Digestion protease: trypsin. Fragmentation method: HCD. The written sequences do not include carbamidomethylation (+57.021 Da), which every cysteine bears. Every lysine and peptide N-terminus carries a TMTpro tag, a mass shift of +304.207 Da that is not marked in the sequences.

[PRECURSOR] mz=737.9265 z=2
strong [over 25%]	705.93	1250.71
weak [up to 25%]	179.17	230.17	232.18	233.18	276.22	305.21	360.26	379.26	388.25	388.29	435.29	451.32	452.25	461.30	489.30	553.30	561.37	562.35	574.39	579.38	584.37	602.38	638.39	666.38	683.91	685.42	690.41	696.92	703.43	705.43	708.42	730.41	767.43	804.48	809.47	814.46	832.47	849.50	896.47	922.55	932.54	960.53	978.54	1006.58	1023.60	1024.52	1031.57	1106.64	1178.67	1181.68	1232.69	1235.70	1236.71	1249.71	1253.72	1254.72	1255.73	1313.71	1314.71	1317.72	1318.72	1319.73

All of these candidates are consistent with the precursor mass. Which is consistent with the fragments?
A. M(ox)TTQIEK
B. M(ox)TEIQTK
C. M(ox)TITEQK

Answer: C, M(ox)TITEQK.

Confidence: confident
Peaks accounted for: prec-CH4SO 2+ at 705.93, y4 at 809.47, y1 at 451.32, y2 at 579.38, y5 at 922.55, tag ion at 305.21, b3-CH4SO at 602.38, y3 at 708.42, b5-CH4SO at 832.47, b2-CH4SO at 489.30, b4-CH4SO at 703.43, y6 at 1023.60, b6-CH4SO at 960.53, b1 at 452.25, b2 at 553.30, b3 at 666.38, y2-NH3 at 562.35, b4 at 767.43, b5 at 896.47, y6-NH3 at 1006.58, a3 at 638.39, y3-H2O at 690.41, y2-H2O at 561.37